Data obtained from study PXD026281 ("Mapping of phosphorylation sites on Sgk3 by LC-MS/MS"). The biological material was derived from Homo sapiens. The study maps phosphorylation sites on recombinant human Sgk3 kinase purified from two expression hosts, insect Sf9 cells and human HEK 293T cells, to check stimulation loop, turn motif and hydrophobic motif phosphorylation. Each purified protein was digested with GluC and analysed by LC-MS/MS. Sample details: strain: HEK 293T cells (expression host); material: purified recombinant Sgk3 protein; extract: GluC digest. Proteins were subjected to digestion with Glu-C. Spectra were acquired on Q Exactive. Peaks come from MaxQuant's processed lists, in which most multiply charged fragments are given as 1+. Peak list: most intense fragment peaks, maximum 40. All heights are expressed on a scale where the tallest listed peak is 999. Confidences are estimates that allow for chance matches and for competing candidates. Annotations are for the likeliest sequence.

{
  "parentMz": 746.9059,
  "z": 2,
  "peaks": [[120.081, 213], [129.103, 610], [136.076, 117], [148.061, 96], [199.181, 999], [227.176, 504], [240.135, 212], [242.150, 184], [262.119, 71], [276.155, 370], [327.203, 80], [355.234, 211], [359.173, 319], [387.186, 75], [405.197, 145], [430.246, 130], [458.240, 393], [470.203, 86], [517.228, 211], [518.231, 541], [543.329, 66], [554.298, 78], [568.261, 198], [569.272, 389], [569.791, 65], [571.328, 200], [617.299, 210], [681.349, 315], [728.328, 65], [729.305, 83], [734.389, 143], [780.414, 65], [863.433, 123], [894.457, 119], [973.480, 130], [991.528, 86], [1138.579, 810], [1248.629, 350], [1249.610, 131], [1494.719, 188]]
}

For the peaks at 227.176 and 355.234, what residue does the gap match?
The observed gap, 128.058, agrees with the residue mass of glutamine (Q), 128.059.

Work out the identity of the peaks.
148.061 [y1]; 276.155 [y2]; 405.197 [y3]; 568.261 [y4]; 681.349 [y5]; 780.414 [y6]; 894.457 [y7]; 1138.579 [y9]; 569.791 [y9(2+)]; 227.176 [b2]; 355.234 [b3]; 387.186 [y3-18]; 1248.629 [y10-18]; 1249.610 [y10-17]; 199.181 [a2]; 242.150 [LQ internal]; 262.119 [FN internal]; 327.203 [NVL internal]; 359.173 [PFN internal]; 458.240 [PFNV internal]; 571.328 [PFNVL internal]; 734.389 [PFNVLY internal]; 120.081 [F immonium]; 136.076 [Y immonium]

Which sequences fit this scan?
- LLQPFNVLYEKE | almost certain

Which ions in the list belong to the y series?
y1, y2, y3, y4, y5, y6, y7 and y9.